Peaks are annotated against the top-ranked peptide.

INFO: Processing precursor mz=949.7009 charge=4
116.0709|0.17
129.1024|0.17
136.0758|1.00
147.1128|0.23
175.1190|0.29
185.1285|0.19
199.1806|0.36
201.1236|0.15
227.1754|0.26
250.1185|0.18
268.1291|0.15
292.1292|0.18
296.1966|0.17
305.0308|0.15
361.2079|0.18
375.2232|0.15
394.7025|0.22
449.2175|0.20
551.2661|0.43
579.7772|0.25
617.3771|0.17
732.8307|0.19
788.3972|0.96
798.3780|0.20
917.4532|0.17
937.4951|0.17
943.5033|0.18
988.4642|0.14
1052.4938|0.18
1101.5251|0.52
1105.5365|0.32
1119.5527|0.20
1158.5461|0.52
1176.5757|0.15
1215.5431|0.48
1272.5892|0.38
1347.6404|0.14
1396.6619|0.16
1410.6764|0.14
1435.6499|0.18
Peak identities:
m/z 136.0758: immonium Y
m/z 175.1190: y1+
m/z 292.1292: internal YGA
m/z 798.3780: b16-H2O++
m/z 988.4642: b19++
m/z 1052.4938: b21++
m/z 1215.5431: b12+
Proposed peptide: AMTNLASHSTSNPTSIAQYGAIAAYNGPSEPLEEM(ox)R, uncertain
Precursor neutral mass: 3794.774 Da

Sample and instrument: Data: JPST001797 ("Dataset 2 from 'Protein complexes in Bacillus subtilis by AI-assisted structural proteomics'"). Sample from Bacillus subtilis subsp. subtilis str. 168. The sample: strain: 168; material: cell debris (insoluble fraction); treatment: in-cell crosslinking with DSSO; fraction: SCX 3, SEC 6. The digest was prepared with trypsin. Recorded on Q Exactive HF.